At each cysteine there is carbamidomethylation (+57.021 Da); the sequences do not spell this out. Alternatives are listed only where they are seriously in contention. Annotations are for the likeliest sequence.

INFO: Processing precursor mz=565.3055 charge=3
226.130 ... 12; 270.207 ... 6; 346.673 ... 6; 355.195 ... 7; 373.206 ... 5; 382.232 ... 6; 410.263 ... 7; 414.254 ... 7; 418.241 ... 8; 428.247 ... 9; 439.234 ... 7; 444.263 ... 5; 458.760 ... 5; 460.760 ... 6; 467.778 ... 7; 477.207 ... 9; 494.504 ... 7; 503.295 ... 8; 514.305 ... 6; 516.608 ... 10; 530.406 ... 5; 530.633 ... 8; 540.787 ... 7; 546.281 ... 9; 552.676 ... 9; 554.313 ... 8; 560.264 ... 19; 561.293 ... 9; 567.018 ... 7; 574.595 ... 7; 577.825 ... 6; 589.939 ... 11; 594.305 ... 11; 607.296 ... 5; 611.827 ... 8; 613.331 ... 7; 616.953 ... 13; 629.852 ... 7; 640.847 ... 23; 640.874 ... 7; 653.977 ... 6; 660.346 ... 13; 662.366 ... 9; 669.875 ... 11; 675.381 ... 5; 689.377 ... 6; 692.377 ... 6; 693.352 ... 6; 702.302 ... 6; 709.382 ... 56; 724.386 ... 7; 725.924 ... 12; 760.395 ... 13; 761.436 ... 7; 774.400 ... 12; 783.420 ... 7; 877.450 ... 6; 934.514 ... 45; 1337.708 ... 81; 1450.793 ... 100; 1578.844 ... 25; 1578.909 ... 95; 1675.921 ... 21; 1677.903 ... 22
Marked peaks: 934.514 is y9, 640.847 is y13++, 1337.708 is y14, 1450.793 is y15, 1578.844 is y16, 760.395 is b8, 774.400 is b16++, 594.305 is y6-H2O, 346.673 is y7-NH3++, 458.760 is y9-H2O++, 660.346 is y14-H2O++, 444.263 is FAPK internal
Sequence: DKLGGAFAPKPSSGPHK - 50%
Neutral mass: 1692.895 Da

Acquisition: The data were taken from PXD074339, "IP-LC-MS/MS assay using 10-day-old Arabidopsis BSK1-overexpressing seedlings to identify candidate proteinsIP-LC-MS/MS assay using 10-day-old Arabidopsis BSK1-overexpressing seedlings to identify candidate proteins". The sample material stems from Arabidopsis thaliana. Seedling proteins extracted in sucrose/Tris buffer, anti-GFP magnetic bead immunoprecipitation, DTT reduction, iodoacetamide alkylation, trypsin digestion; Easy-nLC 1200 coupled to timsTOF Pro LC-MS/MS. Sample conditions: material: seedlings; time: 10 days; extract: anti-GFP immunoprecipitation. Enzyme used for proteolysis: trypsin. How were the spectra acquired? On timsTOF Pro, using CID.